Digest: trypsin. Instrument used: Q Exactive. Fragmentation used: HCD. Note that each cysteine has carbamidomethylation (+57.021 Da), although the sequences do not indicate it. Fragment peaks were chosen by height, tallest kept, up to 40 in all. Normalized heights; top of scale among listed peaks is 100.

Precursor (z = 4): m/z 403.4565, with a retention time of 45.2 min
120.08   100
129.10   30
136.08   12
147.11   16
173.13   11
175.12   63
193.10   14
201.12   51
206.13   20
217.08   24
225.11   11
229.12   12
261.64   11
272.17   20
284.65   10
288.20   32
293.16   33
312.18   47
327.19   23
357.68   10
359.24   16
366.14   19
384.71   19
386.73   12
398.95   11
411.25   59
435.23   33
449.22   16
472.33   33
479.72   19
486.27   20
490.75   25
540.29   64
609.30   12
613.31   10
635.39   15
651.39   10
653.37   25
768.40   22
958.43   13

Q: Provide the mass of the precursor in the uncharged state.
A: 1609.797 Da, where the mass equals 4 times (m/z − 1.00728).

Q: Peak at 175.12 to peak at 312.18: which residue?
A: They sit 137.06 apart, and that matches histidine (H) (residue mass 137.06).

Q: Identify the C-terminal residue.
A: Arginine, i.e. R.

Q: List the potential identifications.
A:
#1 KHQ(+0.98)AFETDLEVHR (prob. 0.85)

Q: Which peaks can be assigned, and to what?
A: 120.08: imm. F, 175.12: y(1), 201.12: int(DL-CO), 206.13: y(3)^2, 217.08: int(TD), 225.11: b(4)-NH3^2, 229.12: int(DL), 261.64: y(4)-H2O^2, 312.18: y(2), 327.19: y(5)^2, 384.71: y(6)^2, 398.95: precursor-H2O^4, 411.25: y(3), 435.23: y(7)^2, 449.22: y(11)^3, 479.72: b(8)^2, 490.75: y(8)-H2O^2, 540.29: y(4), 613.31: b(5), 653.37: y(5), 768.40: y(6), 958.43: b(8)